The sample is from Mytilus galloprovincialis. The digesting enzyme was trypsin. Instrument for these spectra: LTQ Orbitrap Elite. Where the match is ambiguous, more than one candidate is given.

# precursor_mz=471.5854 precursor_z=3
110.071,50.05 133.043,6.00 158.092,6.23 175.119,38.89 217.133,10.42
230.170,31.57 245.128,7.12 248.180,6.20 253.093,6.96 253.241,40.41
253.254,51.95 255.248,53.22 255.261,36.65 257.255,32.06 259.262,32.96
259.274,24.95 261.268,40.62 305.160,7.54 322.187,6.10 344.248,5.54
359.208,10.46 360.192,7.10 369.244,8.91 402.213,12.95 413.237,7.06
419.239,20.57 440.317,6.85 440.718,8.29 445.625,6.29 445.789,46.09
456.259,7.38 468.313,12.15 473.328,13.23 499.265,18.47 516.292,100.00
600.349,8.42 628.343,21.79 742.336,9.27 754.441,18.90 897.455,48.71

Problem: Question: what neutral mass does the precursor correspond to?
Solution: (m/z − 1.00728) × 3 = 1411.734 Da.

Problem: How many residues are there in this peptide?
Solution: Length: 9 residues.

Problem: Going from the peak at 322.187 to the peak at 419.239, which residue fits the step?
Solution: Between the peaks lies a gap of 97.052, matching proline (P), for which the residue mass is 97.053.

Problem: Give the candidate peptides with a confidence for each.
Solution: (tmt)-RVC(cam)HDPPFR, very strong

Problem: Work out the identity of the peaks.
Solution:
110.071 immonium H
133.043 immonium C(cam)
158.092 y1-NH3
175.119 y1
230.170 cleaved tag
305.160 y2-NH3
322.187 y2
402.213 y3-NH3
419.239 y3
440.718 b5-NH3 2+
468.313 b2-NH3
499.265 y4-NH3
516.292 y4
628.343 b3-NH3
897.455 b5